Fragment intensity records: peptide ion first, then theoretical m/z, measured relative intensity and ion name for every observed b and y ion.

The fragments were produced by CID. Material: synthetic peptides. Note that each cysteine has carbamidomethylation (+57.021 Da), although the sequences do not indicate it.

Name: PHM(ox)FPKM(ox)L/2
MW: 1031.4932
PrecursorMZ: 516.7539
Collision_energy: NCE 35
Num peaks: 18
235.12 89 b2+
252.65 2 y4++
279.14 39 y2+
326.18 2 y5++
377.69 12 b6++
382.15 26 b3+
399.70 5 y6++
407.23 13 y3+
451.21 70 b7++
468.23 84 y7++
504.29 60 y4+
529.22 37 b4+
626.28 11 b5+
651.35 36 y5+
754.37 100 b6+
798.39 85 y6+
901.41 2 b7+
935.45 2 y7+

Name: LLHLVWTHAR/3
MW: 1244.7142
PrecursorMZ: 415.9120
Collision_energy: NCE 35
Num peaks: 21
175.12 4 y1+
192.11 6 y3++
227.18 14 b2+
242.63 4 y4++
246.16 8 y2+
335.67 10 y5++
364.23 16 b3+
381.74 6 b6++
383.21 18 y3+
385.21 14 y6++
432.26 2 b7++
441.75 32 y7++
477.32 4 b4+
484.26 14 y4+
500.79 4 b8++
510.28 100 y8++
536.31 2 b9++
566.82 10 y9++
576.39 6 b5+
670.34 12 y5+
769.41 10 y6+

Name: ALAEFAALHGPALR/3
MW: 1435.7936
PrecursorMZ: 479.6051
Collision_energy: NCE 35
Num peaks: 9
185.13 6 b2+
256.17 1 b3+
385.21 1 b4+
417.75 2 y8++
453.27 4 y9++
456.29 3 y4+
526.80 7 y10++
591.32 9 y11++
626.84 100 y12++

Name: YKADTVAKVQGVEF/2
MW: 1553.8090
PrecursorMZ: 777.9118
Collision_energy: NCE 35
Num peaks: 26
292.17 12 b2+
295.13 5 y2+
363.20 5 b3+
394.20 3 y3+
451.22 4 y4+
478.23 17 b4+
539.30 1 y10++
552.81 4 b10++
579.28 20 y5+
581.32 5 b11++
596.81 4 y11++
630.85 75 b12++
632.33 2 y12++
678.35 46 y6+
695.37 100 b13++
696.38 14 y13++
749.38 46 b7+
806.44 24 y7+
877.48 62 y8+
976.55 40 y9+
1077.59 25 y10+
1104.60 30 b10+
1161.63 4 b11+
1192.62 15 y11+
1260.69 30 b12+
1263.66 40 y12+

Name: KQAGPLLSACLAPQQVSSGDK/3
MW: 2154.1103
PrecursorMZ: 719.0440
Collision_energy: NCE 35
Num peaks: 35
319.16 3 y3+
385.22 2 b4+
406.19 6 y4+
424.71 1 y8++
473.24 59 y9++
493.23 14 y5+
508.75 26 y10++
513.77 3 b10++
565.30 3 y11++
570.32 30 b11++
592.29 15 y6+
595.36 4 b6+
605.83 65 b12++
645.31 5 y12++
654.36 2 b13++
680.83 3 y13++
708.44 7 b7+
780.89 1 y15++
782.42 6 b15++
795.47 2 b8+
831.95 8 b16++
848.41 3 y8+
866.51 5 b9+
875.47 10 b17++
918.99 4 b18++
945.46 100 y9+
947.50 16 b19++
1005.01 9 b20++
1014.01 2 y20++
1016.50 31 y10+
1026.54 3 b10+
1129.58 5 y11+
1139.62 9 b11+
1210.66 20 b12+
1289.62 2 y12+

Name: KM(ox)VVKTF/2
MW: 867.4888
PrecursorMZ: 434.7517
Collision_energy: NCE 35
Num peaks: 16
166.09 83 y1+
237.64 2 b4++
267.13 57 y2+
276.14 9 b2+
297.19 4 y5++
301.69 4 b5++
352.21 63 b6++
370.70 13 y6++
375.21 13 b3+
395.23 35 y3+
474.27 30 b4+
494.30 13 y4+
593.37 28 y5+
602.37 100 b5+
703.42 43 b6+
740.40 87 y6+

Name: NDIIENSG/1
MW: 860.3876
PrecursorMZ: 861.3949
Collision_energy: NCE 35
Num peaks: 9
277.11 2 y3+
343.16 27 b3+
406.16 9 y4+
456.25 29 b4+
519.24 22 y5+
585.29 56 b5+
632.33 6 y6+
699.33 42 b6+
786.36 100 b7+

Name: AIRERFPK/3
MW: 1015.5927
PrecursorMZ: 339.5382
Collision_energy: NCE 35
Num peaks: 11
147.11 14 y1+
185.13 3 b2+
244.17 5 y2+
274.17 17 y4++
313.69 78 b5++
387.22 100 b6++
391.23 3 y3+
416.74 9 y6++
435.75 81 b7++
470.27 14 b4+
473.29 7 y7++

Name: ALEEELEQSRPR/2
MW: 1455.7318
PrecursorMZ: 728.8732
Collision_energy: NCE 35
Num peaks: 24
272.17 31 y2+
314.17 6 b3+
386.71 3 y6++
428.27 4 y3+
443.21 47 b4+
507.77 50 y8++
515.30 9 y4+
572.26 100 b5+
593.29 1 b10++
636.81 24 y10++
641.82 3 b11++
643.36 45 y5+
685.34 14 b6+
693.35 13 y11++
772.41 9 y6+
814.38 11 b7+
885.49 14 y7+
942.44 2 b8+
1014.53 5 y8+
1029.47 3 b9+
1143.58 3 y9+
1185.57 56 b10+
1272.62 2 y10+
1282.63 5 b11+

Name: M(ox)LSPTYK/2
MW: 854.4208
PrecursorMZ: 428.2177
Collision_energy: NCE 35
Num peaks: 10
147.11 10 y1+
261.13 33 b2+
298.16 1 y5++
310.18 13 y2+
348.16 11 b3+
411.22 13 y3+
508.28 26 y4+
595.31 100 y5+
708.39 8 y6+
709.32 6 b6+

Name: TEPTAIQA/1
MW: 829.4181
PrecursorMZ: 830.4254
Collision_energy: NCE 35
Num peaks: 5
331.20 2 y3+
500.24 13 b5+
600.34 100 y6+
613.32 86 b6+
741.38 45 b7+

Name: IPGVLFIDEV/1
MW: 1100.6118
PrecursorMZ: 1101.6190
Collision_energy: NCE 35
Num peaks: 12
367.23 20 b4+
475.24 3 y4+
480.32 22 b5+
622.31 6 y5+
627.39 100 b6+
735.39 11 y6+
740.47 72 b7+
834.46 2 y7+
855.50 93 b8+
891.48 5 y8+
984.54 82 b9+
988.53 46 y9+

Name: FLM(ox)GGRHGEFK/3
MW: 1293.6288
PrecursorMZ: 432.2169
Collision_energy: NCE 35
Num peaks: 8
261.16 8 b2+
294.18 11 y2+
408.20 3 b3+
415.72 2 y7++
444.23 19 y8++
501.23 13 b9++
517.75 100 y9++
574.29 21 y10++

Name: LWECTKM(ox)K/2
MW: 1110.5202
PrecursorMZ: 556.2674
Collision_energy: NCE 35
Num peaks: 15
294.15 10 y2+
300.17 41 b2+
406.69 6 y6++
422.24 5 y3+
429.21 8 b3+
483.21 2 b7++
499.73 55 y7++
523.29 15 y4+
589.24 3 b4+
683.32 31 y5+
690.29 3 b5+
812.36 100 y6+
818.39 7 b6+
965.42 7 b7+
998.44 4 y7+